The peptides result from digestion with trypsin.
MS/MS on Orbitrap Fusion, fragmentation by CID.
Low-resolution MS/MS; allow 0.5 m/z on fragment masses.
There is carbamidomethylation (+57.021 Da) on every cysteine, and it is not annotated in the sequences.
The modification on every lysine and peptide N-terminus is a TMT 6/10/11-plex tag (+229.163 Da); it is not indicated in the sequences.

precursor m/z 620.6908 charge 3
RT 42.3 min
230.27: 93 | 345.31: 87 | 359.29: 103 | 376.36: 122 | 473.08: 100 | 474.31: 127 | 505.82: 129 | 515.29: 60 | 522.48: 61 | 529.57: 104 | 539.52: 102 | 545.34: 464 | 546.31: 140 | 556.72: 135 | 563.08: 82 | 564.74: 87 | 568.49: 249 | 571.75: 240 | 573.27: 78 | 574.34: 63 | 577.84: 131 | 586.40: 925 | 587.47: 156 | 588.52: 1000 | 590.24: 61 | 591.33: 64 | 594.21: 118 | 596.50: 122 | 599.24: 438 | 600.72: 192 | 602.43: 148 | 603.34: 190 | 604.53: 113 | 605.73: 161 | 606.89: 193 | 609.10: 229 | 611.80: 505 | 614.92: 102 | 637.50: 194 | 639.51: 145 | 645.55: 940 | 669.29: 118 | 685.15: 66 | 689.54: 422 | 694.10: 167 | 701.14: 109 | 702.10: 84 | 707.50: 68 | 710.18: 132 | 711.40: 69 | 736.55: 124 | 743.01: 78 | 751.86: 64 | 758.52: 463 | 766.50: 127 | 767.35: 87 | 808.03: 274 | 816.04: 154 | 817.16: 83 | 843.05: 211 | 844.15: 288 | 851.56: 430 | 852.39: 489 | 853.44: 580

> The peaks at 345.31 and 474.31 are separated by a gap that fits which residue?
The gap comes to 129.00. The residue that fits is glutamate (E), residue mass 129.04.

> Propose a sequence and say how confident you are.
ENTDNIKLEVAR
Chance of being right: 99%

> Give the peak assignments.
345.31  y3
474.31  y4
529.57  y7^2
586.40  y8^2
751.86  y11^2
359.29  b1
689.54  b4
637.50  b7^2
694.10  b8^2
758.52  b9^2
808.03  b10^2
473.08  y6^2 or b2
614.92  prec-H2O^3

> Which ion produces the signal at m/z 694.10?
m/z 694.10 is labelled b8^2, which refers to the first 8 residues (ENTDNIKL), charge 2+.

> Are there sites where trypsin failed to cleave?
The missed-cleavage count is 1, with no cut after K7.

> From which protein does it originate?
Adhesion G protein-coupled receptor L3 (ADGRL3, Q9HAR2), residues 679 to 690.

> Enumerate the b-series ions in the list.
b1, b4, b7, b8, b9 and b10.